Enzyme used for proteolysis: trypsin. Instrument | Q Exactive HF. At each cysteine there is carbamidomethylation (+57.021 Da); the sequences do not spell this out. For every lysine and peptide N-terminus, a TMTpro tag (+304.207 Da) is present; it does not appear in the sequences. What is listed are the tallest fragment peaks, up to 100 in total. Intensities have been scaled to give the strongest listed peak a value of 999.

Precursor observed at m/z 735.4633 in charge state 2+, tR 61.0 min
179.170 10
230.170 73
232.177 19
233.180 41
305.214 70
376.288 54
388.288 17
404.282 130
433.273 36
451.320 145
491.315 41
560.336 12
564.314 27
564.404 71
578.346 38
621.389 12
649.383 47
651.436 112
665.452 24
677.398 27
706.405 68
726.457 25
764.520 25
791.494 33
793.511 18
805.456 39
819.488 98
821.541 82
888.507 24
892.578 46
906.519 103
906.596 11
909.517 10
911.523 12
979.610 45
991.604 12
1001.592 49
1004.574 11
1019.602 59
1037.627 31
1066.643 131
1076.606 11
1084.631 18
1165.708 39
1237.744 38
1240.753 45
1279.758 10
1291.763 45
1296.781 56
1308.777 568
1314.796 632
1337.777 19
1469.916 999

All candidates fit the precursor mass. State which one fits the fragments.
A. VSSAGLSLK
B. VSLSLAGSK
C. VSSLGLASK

The answer is A, VSSAGLSLK. Tally of matched b and y ions: 16 for A, 6 for B and 8 for C.

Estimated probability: 0.99
Peak identities:
305.214  cleaved tag
376.288  a1
404.282  b1
451.320  y1
491.315  b2
560.336  b3-H2O
564.404  y2
578.346  b3
621.389  a4
649.383  b4
651.436  y3
706.405  b5
726.457  precursor-H2O(2+)
764.520  y4
791.494  a6
819.488  b6
821.541  y5
888.507  b7-H2O
892.578  y6
906.519  b7
979.610  y7
991.604  a8
1001.592  b8-H2O
1019.602  b8
1066.643  y8
1469.916  precursor